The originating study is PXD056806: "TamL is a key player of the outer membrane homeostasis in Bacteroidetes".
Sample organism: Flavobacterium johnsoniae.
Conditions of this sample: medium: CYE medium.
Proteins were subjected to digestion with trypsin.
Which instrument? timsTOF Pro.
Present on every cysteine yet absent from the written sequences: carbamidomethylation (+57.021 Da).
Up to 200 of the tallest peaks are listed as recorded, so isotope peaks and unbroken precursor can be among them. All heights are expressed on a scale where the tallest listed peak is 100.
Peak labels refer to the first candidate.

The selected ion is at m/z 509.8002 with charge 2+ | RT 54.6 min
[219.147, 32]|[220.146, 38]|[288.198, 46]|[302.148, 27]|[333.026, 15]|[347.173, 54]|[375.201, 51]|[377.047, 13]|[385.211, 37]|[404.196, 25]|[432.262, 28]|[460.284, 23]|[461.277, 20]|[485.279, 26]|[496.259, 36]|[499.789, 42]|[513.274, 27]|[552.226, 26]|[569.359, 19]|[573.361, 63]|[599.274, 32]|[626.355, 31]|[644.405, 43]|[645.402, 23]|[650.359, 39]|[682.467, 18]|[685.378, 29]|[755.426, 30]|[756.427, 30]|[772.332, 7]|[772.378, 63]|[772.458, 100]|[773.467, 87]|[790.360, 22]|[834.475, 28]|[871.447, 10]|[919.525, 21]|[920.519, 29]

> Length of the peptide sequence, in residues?
9 amino acid residues.

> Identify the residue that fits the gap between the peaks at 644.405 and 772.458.
The match is glutamine (Q): gap 128.053, residue mass 128.059.

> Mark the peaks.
[(219.15, "a2"), (347.17, "internal FQA"), (375.20, "b3"), (385.21, "internal AIEA"), (460.28, "y4"), (573.36, "y5"), (644.41, "y6"), (645.40, "y6+i"), (755.43, "y7-NH3"), (756.43, "y7-NH3+i"), (772.46, "y7"), (773.47, "y7+i"), (919.53, "y8")]

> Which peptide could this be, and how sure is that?
VFQAIEAIK
How sure: 99%